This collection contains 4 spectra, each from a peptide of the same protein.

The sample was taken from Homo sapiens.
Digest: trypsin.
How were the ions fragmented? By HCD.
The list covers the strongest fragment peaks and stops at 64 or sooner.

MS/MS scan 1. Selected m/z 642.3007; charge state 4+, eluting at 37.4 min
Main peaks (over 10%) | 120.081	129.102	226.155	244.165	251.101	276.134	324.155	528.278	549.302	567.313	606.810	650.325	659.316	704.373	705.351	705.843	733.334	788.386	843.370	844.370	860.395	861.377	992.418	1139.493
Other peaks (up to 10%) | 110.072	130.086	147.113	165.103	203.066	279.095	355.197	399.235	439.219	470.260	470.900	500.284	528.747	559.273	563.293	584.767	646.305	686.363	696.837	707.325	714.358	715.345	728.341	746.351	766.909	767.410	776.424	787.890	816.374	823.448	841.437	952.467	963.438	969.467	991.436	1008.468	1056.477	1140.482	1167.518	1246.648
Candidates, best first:
#1 RLEEMSN(+0.98)MFQSSGVQHHPPEPK - 99%
Assignments: y5 at 567.313, b7 at 861.377, immonium F at 120.081, b8 at 992.418, y2 at 244.165, y13-NH3^2 at 705.843, b4 at 528.278, y12^2 at 650.325, y1-H2O at 129.102, b5 at 659.316, internal PPE at 324.155, y5-H2O at 549.302, y2-H2O at 226.155, y13-H2O^2 at 705.351, y6 at 704.373, internal FQ at 276.134, b7-H2O at 843.370, b9 at 1139.493, y11^2 at 606.810, y14^2+i at 788.386, b17-H2O^2 at 991.436, y7 at 841.437, b3 at 399.235, y14^2 at 787.890, y4 at 470.260, y3-H2O at 355.197, y6-H2O at 686.363, b6-H2O at 728.341, b6 at 746.351, y8-NH3 at 952.467, y1 at 147.113, y13^2 at 714.358, y10^2 at 563.293, y1-NH3 at 130.086, internal SN(+0.98) at 203.066, y20-NH3^2 at 1140.482, immonium H at 110.072, a4 at 500.284

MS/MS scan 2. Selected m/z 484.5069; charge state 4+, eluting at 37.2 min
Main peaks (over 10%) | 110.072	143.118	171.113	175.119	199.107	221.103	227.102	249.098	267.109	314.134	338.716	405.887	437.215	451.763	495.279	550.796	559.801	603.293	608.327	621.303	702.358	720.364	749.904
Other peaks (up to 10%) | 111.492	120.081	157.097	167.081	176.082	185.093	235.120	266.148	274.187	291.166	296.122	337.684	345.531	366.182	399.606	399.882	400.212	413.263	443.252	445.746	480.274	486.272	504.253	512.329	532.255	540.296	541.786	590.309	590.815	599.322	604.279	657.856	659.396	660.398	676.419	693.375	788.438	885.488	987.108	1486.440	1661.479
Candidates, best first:
#1 AVEHPSVPESPEFVRVR - 99%
Assignments: y8^2 at 495.279, y10^2 at 608.327, a2 at 143.118, y13^2 at 749.904, y10^3 at 405.887, y9^2 at 559.801, internal EH-H2O at 249.098, y7^2 at 451.763, internal EH at 267.109, internal PE at 227.102, internal PE-CO at 199.107, y9-H2O^2 at 550.796, y5^2 at 338.716, y1 at 175.119, b2 at 171.113, b4 at 437.215, internal PES at 314.134, immonium H at 110.072, b7-H2O at 702.358, b6 at 621.303, b6-H2O at 603.293, b7 at 720.364, internal PS at 185.093, y8-H2O^2 at 486.272, internal PS-H2O at 167.081, internal PS-CO at 157.097, y11^2 at 657.856, y5-NH3 at 659.396, y2 at 274.187, y7-NH3 at 885.488, y4-NH3 at 512.329, b8-H2O^2 at 400.212, y6-NH3 at 788.438, y7-NH3^2 at 443.252, y5 at 676.419, y10-H2O^2 at 599.322, internal HP at 235.120, y3-NH3 at 413.263, internal PES-H2O at 296.122, immonium F at 120.081

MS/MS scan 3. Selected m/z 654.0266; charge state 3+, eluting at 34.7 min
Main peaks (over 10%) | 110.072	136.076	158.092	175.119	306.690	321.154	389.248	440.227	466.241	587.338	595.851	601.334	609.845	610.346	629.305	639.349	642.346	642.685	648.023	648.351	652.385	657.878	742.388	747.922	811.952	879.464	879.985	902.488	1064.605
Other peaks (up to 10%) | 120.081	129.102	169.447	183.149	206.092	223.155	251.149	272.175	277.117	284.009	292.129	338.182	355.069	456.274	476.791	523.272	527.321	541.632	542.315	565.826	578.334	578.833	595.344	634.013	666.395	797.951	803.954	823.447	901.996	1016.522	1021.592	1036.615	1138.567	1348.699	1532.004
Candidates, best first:
#1 LWRRPITGTHLYQYR - 99%
Assignments: precursor-NH3^3 at 648.351, y4 at 629.305, y5 at 742.388, y1 at 175.119, immonium H at 110.072, b10^2+i at 610.346, precursor-H2O^3 at 648.023, b10^2 at 609.845, y6^2 at 440.227, b13^2 at 811.952, b12^2 at 747.922, immonium Y at 136.076, y2-NH3 at 321.154, b4^2 at 306.690, b10-NH3^2 at 601.334, b9-NH3 at 1064.605, y1-NH3 at 158.092, y3 at 466.241, b11-NH3^2 at 657.878, b11^2 at 666.395, y9 at 1138.567, y11 at 1348.699, internal HL at 251.149, y2 at 338.182, a2 at 272.175, b4-NH3 at 595.344, b3 at 456.274, internal YQ at 292.129, internal HL-CO at 223.155

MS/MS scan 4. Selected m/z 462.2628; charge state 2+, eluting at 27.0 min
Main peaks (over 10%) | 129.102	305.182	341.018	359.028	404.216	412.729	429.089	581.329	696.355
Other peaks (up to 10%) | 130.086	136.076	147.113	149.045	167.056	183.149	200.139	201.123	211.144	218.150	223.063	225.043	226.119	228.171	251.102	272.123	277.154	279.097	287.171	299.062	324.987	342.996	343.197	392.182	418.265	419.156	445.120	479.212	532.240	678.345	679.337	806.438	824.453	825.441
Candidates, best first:
#1 VKDYISAK - 99%
Assignments: y1-H2O at 129.102, y6 at 696.355, y3 at 305.182, y5 at 581.329, y7^2 at 412.729, y7-NH3^2 at 404.216, y1 at 147.113, y7 at 824.453, y2 at 218.150, y4 at 418.265, b2 at 228.171, y1-NH3 at 130.086, internal DYI at 392.182, y6-H2O at 678.345, b3 at 343.197, immonium Y at 136.076, y2-H2O at 200.139, y3-H2O at 287.171, internal DYIS at 479.212, y2-NH3 at 201.123, b2-NH3 at 211.144, y7-H2O at 806.438

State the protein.
StAR-related lipid transfer protein 7, mitochondrial (STARD7, Q9NQZ5).

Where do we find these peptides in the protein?
RLEEMSNMFQSSGVQHHPPEPK (104-125), LWRRPITGTHLYQYR (152-166), AVEHPSVPESPEFVRVR (249-265), VKDYISAK (332-339).

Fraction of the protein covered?
They account for 62 of the protein's 370 residues (17%).